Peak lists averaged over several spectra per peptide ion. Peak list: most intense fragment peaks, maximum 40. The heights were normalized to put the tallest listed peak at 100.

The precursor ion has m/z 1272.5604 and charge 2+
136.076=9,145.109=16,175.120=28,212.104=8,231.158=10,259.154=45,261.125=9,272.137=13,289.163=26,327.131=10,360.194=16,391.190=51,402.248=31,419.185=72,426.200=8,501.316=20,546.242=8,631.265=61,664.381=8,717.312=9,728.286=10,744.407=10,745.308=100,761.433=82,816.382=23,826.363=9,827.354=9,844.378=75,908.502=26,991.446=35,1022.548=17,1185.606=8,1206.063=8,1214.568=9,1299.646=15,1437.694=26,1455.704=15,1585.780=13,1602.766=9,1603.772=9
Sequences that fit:
1) (itraq4)-NC(cam)PDNVFSS(ph)NYNFPYVINR	fair
2) (itraq4)-NC(cam)PDNVFS(ph)SNYNFPYVINR	speculative
Positional isomers that this scan does not fully resolve.
Annotation (first sequence): [(175.120, "y1+"), (289.163, "y2+"), (402.248, "y3+"), (501.316, "y4+"), (664.381, "y5+"), (761.433, "y6+"), (908.502, "y7+"), (1022.548, "y8+"), (1185.606, "y9+"), (1299.646, "y10+"), (259.154, "b1+"), (419.185, "b2+"), (631.265, "b4+"), (745.308, "b5+"), (844.378, "b6+"), (991.446, "b7+"), (272.137, "y2-NH3+"), (744.407, "y6-NH3+"), (1455.704, "y12-H3PO4+"), (1602.766, "y13-H3PO4+"), (728.286, "b5-NH3+"), (826.363, "b6-H2O+"), (827.354, "b6-NH3+"), (231.158, "a1+"), (391.190, "a2+"), (717.312, "a5+"), (816.382, "a6+"), (261.125, "int. PY"), (327.131, "int. PDN"), (360.194, "int. PYV"), (426.200, "int. PDNV"), (136.076, "imm Y"), (145.109, "cleaved tag"), (1603.772, "y13-H3PO4+ iso1")]

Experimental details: Sample from Plasmodium falciparum. Fragmented by HCD.